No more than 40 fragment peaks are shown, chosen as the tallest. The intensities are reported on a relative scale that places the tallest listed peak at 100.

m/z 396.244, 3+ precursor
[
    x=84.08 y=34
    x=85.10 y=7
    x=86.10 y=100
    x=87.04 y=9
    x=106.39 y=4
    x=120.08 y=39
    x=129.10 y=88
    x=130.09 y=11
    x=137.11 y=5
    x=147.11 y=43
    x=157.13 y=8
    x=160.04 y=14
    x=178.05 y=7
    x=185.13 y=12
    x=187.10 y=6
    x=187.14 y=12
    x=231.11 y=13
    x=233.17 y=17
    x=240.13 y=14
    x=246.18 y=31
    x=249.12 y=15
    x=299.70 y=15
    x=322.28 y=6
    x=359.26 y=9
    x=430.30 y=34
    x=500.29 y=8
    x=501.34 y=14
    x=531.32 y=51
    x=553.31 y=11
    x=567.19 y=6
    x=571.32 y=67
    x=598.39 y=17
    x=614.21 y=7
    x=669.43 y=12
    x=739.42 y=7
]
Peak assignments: 147.11 [y1 +K]; 246.18 [y2 +V]; 359.26 [y3 +I]; 430.30 [y4 +A]; 501.34 [y5 +A]; 598.39 [y6 +P]; 299.70 [y6++]; 669.43 [y7 +A]; 129.10 [y1-H2O]; 130.09 [y1-NH3]; 500.29 [b4-H2O]; 571.32 [b5-H2O]; 739.42 [b7-H2O]; 249.12 [a2]; 157.13 [AI-CO internal]; 185.13 [AI internal]; 240.13 [APA internal]; 84.08 [K-NH3 immonium]; 86.10 [L/I immonium]; 120.08 [F immonium]
Potential peptides:
1) EFIKAPAAIVK, probability 99%
Modified residues: none
Elemental formula: C57H95N13O14
Calculated monoisotopic mass: 1185.7121 Da
Organism: Flavobacterium johnsoniae
Observed mass: 1185.710 Da

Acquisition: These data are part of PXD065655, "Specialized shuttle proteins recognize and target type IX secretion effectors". Sample source (organism): Flavobacterium johnsoniae. The sample: strain: CJ1827 (streptomycin-resistant derivative of ATCC 17061); material: cell lysate; medium: Casitone Yeast Extract (CYE); extract: anti-GFP co-immunoprecipitation after DSSO cross-linking. The proteins had been digested by trypsin. The instrument used was Q Exactive Plus. These are deconvoluted peaks, so an ion of higher charge, the precursor included, can appear at its 1+ m/z.